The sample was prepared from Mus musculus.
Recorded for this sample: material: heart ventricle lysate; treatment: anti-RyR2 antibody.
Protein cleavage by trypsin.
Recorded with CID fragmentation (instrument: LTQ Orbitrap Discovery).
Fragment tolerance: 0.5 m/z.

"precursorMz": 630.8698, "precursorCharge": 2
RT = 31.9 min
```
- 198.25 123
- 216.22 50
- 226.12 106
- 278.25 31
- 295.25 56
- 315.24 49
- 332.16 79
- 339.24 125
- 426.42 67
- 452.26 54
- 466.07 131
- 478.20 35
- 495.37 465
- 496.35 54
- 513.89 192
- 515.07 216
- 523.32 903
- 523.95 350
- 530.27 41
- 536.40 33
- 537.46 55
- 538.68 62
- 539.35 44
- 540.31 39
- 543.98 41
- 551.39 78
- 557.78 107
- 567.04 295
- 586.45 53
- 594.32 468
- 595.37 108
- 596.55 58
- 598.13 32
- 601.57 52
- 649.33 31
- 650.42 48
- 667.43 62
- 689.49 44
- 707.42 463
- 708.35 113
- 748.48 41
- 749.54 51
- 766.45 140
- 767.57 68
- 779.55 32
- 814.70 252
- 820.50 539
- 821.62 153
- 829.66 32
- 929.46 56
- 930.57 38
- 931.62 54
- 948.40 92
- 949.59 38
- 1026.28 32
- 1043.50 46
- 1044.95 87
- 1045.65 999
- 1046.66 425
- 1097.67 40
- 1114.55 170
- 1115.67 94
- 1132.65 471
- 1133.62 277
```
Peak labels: 198.25 = b2-18 | 216.22 = b2 | 295.25 = b3-18 | 315.24 = y3-17 | 332.16 = y3 | 478.20 = y4-17 | 495.37 = y4 | 496.35 = y4+i | 523.32 = y9(2+) | 536.40 = b5-18 | 537.46 = b5-17 | 557.78 = b10(2+) or y10-18(2+) | 567.04 = y10(2+) | 594.32 = y5 | 595.37 = y5+i | 649.33 = b6-18 | 650.42 = b6-17 | 667.43 = b6 | 707.42 = y6 | 708.35 = y6+i | 748.48 = b7-18 | 749.54 = b7-17 | 766.45 = b7 | 767.57 = b7+i | 820.50 = y7 | 821.62 = y7+i | 929.46 = b8 | 931.62 = y8-17 | 1043.50 = b9 | 1045.65 = y9 | 1046.66 = y9+i | 1097.67 = b10-17 | 1114.55 = b10 | 1132.65 = y10 | 1133.62 = y10+i
Call: KSPQLLVYNAK
Confidence: 99%
Modifications: none
Elemental formula: C58H97N15O16
Theoretical neutral mass: 1259.7238 Da
Matched intensity: 74%
Bond coverage: 9 of 10
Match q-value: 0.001
Stretches of unproven order: P3-Q4